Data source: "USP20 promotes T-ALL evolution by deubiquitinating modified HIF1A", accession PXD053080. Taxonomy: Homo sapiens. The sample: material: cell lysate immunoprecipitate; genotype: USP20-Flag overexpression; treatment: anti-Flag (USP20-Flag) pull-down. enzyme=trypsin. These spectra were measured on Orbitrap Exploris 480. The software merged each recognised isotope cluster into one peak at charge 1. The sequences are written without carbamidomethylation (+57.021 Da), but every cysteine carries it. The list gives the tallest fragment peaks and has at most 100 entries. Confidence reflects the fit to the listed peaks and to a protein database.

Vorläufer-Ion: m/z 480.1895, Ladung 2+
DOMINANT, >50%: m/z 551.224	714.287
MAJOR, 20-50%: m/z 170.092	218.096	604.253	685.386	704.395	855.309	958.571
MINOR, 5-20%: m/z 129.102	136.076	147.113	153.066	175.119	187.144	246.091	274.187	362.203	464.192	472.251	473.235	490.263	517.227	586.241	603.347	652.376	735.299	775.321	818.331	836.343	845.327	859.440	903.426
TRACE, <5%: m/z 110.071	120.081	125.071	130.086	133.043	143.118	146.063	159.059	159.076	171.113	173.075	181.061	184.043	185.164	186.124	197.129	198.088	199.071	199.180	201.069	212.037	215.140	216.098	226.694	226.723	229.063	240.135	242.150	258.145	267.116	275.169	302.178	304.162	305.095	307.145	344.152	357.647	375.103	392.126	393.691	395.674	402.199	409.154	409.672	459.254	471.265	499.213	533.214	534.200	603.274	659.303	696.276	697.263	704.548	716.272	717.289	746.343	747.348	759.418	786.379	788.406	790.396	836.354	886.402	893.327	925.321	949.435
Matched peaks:
175.119  y1 +R
304.162  y2 +E
464.192  y3 +C
551.224  y4 +S
714.287  y5 +Y
357.647  y5^2
845.327  y6 +M
246.091  b2 +NM
409.154  b3 +Y
533.214  y4-18
534.200  y4-17
696.276  y5-18
697.263  y5-17
229.063  b2-17
392.126  b3-17
218.096  a2
133.043  immonium C(cam)
136.076  immonium Y
Interpretation: NMYSCER
Probability: 99%
Elemental formula: C37H58N12O14S2
Matched intensity: 35%
Bond coverage: 6 of 6
Protein's organism: Homo sapiens
Specificity: one end was not made by the enzyme
Order not fixed by the main ion series: none